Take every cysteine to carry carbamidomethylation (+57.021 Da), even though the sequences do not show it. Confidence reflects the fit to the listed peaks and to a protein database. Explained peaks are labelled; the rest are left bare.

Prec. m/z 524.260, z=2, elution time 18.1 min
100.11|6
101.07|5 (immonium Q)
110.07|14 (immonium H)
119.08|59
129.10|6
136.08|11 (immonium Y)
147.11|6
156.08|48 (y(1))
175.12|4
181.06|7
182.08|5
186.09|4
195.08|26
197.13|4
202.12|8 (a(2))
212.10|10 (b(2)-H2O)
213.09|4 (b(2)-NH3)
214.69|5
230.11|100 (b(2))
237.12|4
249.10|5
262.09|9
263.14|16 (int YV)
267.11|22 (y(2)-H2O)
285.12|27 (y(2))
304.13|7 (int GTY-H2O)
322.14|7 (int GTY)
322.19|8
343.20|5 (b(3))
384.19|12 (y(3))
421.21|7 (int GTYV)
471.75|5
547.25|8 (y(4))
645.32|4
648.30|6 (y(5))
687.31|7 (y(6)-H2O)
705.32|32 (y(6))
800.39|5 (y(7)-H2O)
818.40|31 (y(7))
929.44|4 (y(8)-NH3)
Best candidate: TQIGTYVEH, probability 99%
Modified residues: none; Monoisotopic mass: 1046.5033 Da; Intensity explained: 70%; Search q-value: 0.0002

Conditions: Sample from Legionella pneumophila. Proteins were proteolysed with trypsin. Setup: Q Exactive, HCD.